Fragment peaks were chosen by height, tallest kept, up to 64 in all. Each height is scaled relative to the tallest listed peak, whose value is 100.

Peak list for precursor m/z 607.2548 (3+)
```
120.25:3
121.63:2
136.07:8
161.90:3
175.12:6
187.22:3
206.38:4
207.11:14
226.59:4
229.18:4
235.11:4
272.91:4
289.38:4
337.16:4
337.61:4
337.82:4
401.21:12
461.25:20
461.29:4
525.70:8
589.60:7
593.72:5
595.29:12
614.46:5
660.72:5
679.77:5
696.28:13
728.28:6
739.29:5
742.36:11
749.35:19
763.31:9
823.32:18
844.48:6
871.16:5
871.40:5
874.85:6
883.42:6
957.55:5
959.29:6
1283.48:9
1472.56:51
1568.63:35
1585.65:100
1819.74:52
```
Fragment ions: {"175.12": "y1", "401.21": "y3", "595.29": "y5", "742.36": "y6", "679.77": "y11^2", "1472.56": "y12", "1585.65": "y13", "874.85": "y14^2", "235.11": "b2", "823.32": "b14^2", "1568.63": "y13-NH3", "207.11": "a2", "1819.74": "precursor", "136.07": "imm Y"}
Interpretation: AYLNFMGNEFGHPER with a calcium ion in place of two protons (+37.947 Da); the site is not settled [0.90]
Observed mass: 1818.743 Da

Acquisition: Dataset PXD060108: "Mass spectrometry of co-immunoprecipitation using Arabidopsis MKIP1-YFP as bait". The sample derives from Arabidopsis thaliana. Conditions of this sample: strain: Col-0; extract: anti-YFP co-immunoprecipitate. Enzyme used for proteolysis: trypsin. The instrument was Q Exactive. Processing: isotope clusters collapsed and converted to charge 1; other peaks left as measured.